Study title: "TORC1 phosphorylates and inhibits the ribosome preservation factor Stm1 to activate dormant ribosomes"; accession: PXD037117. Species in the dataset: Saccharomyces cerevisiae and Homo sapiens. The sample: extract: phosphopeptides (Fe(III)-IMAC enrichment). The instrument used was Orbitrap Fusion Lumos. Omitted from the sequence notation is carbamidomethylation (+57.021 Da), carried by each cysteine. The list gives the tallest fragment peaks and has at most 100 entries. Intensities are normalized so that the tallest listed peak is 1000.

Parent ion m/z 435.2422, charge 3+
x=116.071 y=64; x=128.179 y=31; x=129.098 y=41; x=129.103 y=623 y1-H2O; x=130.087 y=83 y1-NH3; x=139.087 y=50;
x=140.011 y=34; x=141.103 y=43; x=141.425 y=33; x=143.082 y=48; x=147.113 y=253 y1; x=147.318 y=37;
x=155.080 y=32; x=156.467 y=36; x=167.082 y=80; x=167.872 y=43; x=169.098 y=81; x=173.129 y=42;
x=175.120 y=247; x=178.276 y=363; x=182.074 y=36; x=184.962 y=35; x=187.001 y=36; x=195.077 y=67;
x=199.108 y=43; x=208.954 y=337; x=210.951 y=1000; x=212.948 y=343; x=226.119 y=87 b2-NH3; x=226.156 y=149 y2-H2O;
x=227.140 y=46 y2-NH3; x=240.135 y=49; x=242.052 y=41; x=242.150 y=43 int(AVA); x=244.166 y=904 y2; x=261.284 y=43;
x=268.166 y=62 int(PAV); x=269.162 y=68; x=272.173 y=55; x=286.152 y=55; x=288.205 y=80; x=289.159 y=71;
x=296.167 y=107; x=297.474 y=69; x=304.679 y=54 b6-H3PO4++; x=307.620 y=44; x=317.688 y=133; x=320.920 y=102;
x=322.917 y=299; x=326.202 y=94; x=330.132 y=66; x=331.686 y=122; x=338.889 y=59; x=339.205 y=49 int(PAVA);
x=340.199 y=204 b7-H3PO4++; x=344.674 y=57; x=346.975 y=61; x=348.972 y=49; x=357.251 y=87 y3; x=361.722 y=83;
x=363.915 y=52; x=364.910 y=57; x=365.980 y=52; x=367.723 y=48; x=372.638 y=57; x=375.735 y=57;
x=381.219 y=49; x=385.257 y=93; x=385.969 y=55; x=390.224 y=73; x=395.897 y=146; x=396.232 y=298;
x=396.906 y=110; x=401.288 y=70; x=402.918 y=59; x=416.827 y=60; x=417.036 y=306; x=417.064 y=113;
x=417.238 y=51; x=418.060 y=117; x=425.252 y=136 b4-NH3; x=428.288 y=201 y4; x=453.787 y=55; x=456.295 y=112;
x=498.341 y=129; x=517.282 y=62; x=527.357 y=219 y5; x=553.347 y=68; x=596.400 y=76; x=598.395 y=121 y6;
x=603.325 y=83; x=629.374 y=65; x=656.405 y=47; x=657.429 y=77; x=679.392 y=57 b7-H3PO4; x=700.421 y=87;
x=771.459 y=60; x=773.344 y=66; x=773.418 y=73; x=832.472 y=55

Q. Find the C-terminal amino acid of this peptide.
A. Lysine (K)

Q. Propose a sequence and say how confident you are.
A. KNKAS(ph)PAVALPK
ID confidence: very strong